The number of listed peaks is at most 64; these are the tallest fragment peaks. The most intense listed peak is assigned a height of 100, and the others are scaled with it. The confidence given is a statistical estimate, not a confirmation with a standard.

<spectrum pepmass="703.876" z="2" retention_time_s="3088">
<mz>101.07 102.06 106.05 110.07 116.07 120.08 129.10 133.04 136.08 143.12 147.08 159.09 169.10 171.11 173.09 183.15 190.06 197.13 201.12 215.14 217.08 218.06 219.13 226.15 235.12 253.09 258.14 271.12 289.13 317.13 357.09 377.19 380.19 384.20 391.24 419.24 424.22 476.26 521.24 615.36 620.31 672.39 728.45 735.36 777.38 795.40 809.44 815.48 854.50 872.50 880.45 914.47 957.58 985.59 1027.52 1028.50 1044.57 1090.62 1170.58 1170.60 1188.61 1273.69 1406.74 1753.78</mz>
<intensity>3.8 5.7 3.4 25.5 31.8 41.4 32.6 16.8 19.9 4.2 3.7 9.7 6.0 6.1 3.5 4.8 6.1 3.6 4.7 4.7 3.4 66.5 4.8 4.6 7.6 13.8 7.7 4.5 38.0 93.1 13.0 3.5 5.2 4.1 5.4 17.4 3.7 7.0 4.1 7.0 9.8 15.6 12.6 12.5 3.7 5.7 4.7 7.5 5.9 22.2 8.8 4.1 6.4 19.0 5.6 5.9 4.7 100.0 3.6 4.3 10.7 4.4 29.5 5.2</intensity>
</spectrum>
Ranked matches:
- C(+57.02)GVPAIHPVLSGLS	very strong, 99%
Mods: carbamidomethylation on C1; Explained intensity: 59%; Backbone bonds with an ion: 8 of 13; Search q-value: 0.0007; Precursor neutral mass: 1405.737 Da; Order not shown by the fragments: C1-G2, P4-I6, P8-V9, S11-G12
What each peak is: [(106.05, "y1"), (110.07, "H immonium"), (133.04, "a1"), (143.12, "internal GL-CO"), (169.10, "internal PA"), (171.11, "internal GL"), (190.06, "a2"), (197.13, "internal VP"), (201.12, "y2-H2O"), (218.06, "b2"), (219.13, "y2"), (235.12, "internal HP"), (258.14, "y3-H2O"), (289.13, "a3"), (317.13, "b3"), (419.24, "internal PAIH"), (476.26, "y5"), (615.36, "internal PAIHPV"), (672.39, "y7"), (735.36, "b7"), (809.44, "y8"), (1044.57, "b10"), (1090.62, "y11"), (1170.60, "b12-H2O"), (1188.61, "b12"), (1406.74, "precursor")]

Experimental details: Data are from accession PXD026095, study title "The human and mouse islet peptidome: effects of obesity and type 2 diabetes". Species in the dataset: Homo sapiens and Mus musculus. The peptides went into the measurement without being digested by a protease. The peptides were measured on Q Exactive.